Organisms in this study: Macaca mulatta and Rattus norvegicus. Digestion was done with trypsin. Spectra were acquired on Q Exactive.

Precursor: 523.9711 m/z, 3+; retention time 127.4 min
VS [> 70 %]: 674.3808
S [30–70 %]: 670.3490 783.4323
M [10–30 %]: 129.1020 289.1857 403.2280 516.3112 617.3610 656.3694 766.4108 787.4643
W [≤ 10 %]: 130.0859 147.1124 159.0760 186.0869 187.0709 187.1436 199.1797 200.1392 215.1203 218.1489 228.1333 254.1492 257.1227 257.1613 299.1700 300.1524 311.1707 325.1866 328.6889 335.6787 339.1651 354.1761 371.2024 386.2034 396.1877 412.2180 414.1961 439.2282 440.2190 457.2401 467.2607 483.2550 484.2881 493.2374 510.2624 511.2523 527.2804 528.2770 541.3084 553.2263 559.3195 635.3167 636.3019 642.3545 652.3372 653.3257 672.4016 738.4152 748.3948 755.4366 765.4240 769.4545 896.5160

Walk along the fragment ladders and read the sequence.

Precursor m/z 523.9711 at 3+ works out to 1568.891 Da neutral mass.

From the C-terminus, the y series, with water plus one proton (19.018) as its origin:
y1 147.1124: +128.0946 = K
y2 218.1489: +71.0365 = A
y3 289.1857: +71.0368 = A
y4 403.2280: +114.0423 = N
y5 516.3112: +113.0832 = L/I
y6 617.3610: +101.0498 = T
y7 674.3808: +57.0198 = G
y8 787.4643: +113.0835 = L/I
Taking the last y ion from MH+ leaves 782.43 = an unassigned stretch

The b-ion series, read from the N-terminus, with a start of 1.007 (one proton):
b2 257.1613: +256.1540 = perhaps K + Q (order unknown)
b3 371.2024: +114.0411 = N
b4 484.2881: +113.0857 = L/I
b5 541.3084: +57.0203 = G
b6 670.3490: +129.0406 = E
b7 783.4323: +113.0833 = L/I
b8 896.5160: +113.0837 = L/I

So far the sequence reads {256.1540}NLGELLGTLNAAK, with masses in place of the unread parts. Read L as L or I.

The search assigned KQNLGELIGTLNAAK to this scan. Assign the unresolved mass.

256.1540: KQ, 256.154 by calculation
Whole peptide: calculated 1568.889 Da, measured 1568.891.

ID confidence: very strong, 99%
Fragment matches:
- 129.1020: y1-H2O
- 130.0859: y1-NH3
- 147.1124: y1
- 159.0760: internal-GT
- 186.0869: internal-NA
- 187.0709: internal-GE
- 200.1392: y2-H2O
- 218.1489: y2
- 228.1333: internal-NL
- 257.1227: internal-NAA
- 257.1613: b2
- 289.1857: y3
- 299.1700: internal-LNA
- 300.1524: internal-LGE
- 328.6889: y7-H2O++
- 335.6787: b6++
- 354.1761: b3-NH3
- 371.2024: b3
- 386.2034: y4-NH3
- 403.2280: y4
- 414.1961: internal-NLGE
- 467.2607: b4-NH3
- 484.2881: b4
- 516.3112: y5
- 541.3084: b5
- 617.3610: y6
- 642.3545: a6
- 652.3372: b6-H2O
- 653.3257: b6-NH3
- 656.3694: y7-H2O
- 670.3490: b6
- 674.3808: y7
- 755.4366: a7
- 765.4240: b7-H2O
- 766.4108: b7-NH3
- 769.4545: y8-H2O
- 783.4323: b7
- 787.4643: y8
- 896.5160: b8